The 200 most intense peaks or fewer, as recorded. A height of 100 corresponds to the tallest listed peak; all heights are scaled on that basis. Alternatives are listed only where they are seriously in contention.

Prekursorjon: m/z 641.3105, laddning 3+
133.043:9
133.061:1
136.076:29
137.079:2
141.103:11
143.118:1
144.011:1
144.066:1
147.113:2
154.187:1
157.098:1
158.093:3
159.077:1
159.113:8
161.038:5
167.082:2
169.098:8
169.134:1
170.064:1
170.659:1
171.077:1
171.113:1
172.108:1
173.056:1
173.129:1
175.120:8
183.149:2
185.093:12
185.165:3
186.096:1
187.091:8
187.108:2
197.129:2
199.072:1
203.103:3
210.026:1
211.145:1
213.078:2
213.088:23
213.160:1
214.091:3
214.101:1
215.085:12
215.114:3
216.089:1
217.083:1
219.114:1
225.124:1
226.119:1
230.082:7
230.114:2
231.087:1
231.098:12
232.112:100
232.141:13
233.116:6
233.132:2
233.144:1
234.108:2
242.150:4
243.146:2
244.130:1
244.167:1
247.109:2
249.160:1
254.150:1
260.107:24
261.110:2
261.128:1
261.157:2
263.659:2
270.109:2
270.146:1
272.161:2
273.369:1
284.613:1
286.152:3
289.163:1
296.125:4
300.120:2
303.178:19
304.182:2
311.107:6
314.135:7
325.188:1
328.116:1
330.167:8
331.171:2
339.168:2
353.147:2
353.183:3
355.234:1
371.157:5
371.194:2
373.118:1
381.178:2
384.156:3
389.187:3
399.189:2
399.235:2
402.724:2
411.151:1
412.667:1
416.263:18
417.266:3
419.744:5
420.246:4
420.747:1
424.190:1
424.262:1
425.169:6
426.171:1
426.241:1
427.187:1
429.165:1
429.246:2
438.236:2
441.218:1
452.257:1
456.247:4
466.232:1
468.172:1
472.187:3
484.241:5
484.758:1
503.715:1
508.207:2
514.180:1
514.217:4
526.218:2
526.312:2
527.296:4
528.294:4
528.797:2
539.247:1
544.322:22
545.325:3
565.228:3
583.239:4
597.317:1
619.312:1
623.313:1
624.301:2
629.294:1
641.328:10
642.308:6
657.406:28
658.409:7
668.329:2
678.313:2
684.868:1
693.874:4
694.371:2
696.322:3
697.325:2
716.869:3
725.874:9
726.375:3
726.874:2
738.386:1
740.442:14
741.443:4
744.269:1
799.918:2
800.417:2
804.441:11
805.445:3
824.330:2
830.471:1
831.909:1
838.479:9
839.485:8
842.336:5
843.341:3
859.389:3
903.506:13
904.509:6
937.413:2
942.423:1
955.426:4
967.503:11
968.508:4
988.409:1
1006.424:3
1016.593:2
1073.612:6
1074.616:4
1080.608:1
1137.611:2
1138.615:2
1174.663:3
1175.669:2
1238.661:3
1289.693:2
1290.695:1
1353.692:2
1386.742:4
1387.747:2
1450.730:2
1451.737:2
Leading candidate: C(cam)VPDPDTGLYM(ox)LQLAGR 99%
Elemental formula: C82H132N22O27S2; Calculated mass: 1920.9074 Da; Precursor error: +1.2 ppm; Intensity explained: 68%; Bonds covered: 14 of 16; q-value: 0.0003; Protein's organism: Homo sapiens
Assigned peaks:
175.120  y(1)
232.141  y(2)
303.178  y(3)
416.263  y(4)
544.322  y(5)
657.406  y(6)
804.441  y(7)
402.724  y(7)^2
967.503  y(8)
1137.611  y(10)
1238.661  y(11)
1353.692  y(12)
1450.730  y(13)
725.874  y(13)^2
831.909  y(15)^2
260.107  b(2)
472.187  b(4)
842.336  b(8)
955.426  b(9)
158.093  y(1)-NH3
215.114  y(2)-NH3
286.152  y(3)-NH3
399.235  y(4)-NH3
527.296  y(5)-NH3
740.442  y(7)-CH4SO
903.506  y(8)-CH4SO
1016.593  y(9)-CH4SO
1073.612  y(10)-CH4SO
1174.663  y(11)-CH4SO
1289.693  y(12)-CH4SO
1386.742  y(13)-CH4SO
693.874  y(13)-CH4SO^2
716.869  y(13)-H2O^2
799.918  y(15)-CH4SO^2
824.330  b(8)-H2O
937.413  b(9)-H2O
133.043  a(1)
232.112  a(2)
143.118  internal GL-CO
159.077  internal TG
169.134  internal VP-CO
171.113  internal GL
185.093  internal PD-CO
197.129  internal VP
199.072  internal DT-H2O
213.088  internal PD
217.083  internal DT
233.132  internal M(ox)L-CO
242.150  internal LQ
254.150  internal TGL-H2O
261.128  internal M(ox)L
272.161  internal TGL
296.125  internal PDT-H2O
311.107  internal YM(ox)
314.135  internal PDT
328.116  internal DPD
355.234  internal LQL
371.157  internal PDTG
389.187  internal M(ox)LQ
424.190  internal LYM(ox)
425.169  internal PDPD
429.165  internal DPDT
484.241  internal PDTGL
526.218  internal PDPDT
583.239  internal PDPDTG
136.076  imm(Y)
137.079  imm(Y) 13C
186.096  internal PD-CO 13C
214.091  internal PD 13C
233.116  a(2) 13C
233.144  y(2) 13C
261.110  b(2) 13C
304.182  y(3) 13C
417.266  y(4) 13C
426.171  internal PDPD 13C
545.325  y(5) 13C
658.409  y(6) 13C
694.371  y(13)-CH4SO^2 13C
726.375  y(13)^2 13C
726.874  y(13)^2 13C2
741.443  y(7)-CH4SO 13C
800.417  y(15)-CH4SO^2 13C
805.445  y(7) 13C
843.341  b(8) 13C
904.509  y(8)-CH4SO 13C
968.508  y(8) 13C
1074.616  y(10)-CH4SO 13C
1138.615  y(10) 13C
1175.669  y(11)-CH4SO 13C
1290.695  y(12)-CH4SO 13C
1387.747  y(13)-CH4SO 13C
1451.737  y(13) 13C

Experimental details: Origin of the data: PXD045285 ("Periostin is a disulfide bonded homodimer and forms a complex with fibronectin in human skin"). Sample: Homo sapiens. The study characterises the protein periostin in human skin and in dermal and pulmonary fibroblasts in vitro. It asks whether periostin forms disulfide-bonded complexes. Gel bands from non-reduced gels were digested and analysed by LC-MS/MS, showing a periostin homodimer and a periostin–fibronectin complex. Sample details: material: skin; fraction: upper gel band. The digesting enzyme was trypsin. Setup: Orbitrap Eclipse, HCD.